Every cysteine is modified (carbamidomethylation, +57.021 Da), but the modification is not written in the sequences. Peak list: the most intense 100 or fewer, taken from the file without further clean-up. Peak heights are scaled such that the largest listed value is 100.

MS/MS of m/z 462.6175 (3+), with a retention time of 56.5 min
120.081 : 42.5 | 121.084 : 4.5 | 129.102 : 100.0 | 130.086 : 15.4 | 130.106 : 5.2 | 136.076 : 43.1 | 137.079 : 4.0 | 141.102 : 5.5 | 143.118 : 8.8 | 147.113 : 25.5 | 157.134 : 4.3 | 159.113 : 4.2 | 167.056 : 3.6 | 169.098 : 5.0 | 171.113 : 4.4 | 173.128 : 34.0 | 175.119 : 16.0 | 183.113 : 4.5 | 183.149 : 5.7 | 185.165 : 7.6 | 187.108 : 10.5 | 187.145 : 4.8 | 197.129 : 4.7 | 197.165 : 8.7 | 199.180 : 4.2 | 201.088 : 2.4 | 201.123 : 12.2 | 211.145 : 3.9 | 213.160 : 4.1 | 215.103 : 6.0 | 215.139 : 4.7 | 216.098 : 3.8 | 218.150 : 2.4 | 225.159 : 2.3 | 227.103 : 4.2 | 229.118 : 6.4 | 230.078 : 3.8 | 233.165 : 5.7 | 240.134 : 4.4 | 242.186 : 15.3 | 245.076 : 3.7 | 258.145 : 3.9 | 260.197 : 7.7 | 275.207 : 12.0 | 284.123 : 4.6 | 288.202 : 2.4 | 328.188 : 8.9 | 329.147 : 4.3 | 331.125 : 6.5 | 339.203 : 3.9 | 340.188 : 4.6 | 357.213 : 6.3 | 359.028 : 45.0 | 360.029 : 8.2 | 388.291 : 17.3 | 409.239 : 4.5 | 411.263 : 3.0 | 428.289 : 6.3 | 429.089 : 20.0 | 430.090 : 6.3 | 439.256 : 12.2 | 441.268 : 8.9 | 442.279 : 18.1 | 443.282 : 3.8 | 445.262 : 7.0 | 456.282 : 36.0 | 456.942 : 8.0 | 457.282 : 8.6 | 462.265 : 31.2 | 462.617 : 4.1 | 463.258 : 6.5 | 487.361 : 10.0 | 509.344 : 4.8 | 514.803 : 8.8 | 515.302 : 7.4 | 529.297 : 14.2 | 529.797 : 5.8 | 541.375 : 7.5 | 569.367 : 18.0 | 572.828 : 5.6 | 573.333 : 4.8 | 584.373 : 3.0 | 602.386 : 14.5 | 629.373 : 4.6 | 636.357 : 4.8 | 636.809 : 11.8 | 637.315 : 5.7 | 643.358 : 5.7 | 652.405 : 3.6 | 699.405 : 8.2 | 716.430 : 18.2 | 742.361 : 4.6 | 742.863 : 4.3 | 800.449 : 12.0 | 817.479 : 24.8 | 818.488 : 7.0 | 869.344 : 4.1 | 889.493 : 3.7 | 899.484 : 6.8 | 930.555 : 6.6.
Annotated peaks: {"147.113": "y1 +K", "275.207": "y2 +K", "388.291": "y3 +L", "487.361": "y4 +V", "602.386": "y5 +D", "716.430": "y6 +N", "817.479": "y7 +T", "409.239": "y7(2+)", "930.555": "y8 +I", "572.828": "y10(2+) +DV", "629.373": "y11(2+) +L", "242.186": "b2 +KL", "357.213": "b3 +D", "456.282": "b4 +V", "569.367": "b5 +I", "899.484": "b8 +TND", "129.102": "y1-18", "130.086": "y1-17", "584.373": "y5-18", "699.405": "y6-17", "800.449": "y7-17", "225.159": "b2-17", "339.203": "b3-18", "340.188": "b3-17", "439.256": "b4-17", "652.405": "b6-18", "428.289": "a4", "541.375": "a5", "456.942": "p-17(3+)", "462.617": "p(3+)", "328.188": "int. LDV", "329.147": "int. NDV", "331.125": "int. TND", "441.268": "int. LDVI", "130.106": "y1-18+i", "457.282": "b4+i", "573.333": "y10(2+)+i", "818.488": "y7+i"}
Candidate sequences:
* KLDVITNDVLKK - 99%
Modified residues: none; Theoretical neutral mass: 1384.8290 Da; Mass error: +1.2 ppm; Precursor neutral mass: 1384.831 Da

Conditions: Protease: trypsin. MS2 fragmentation method: HCD.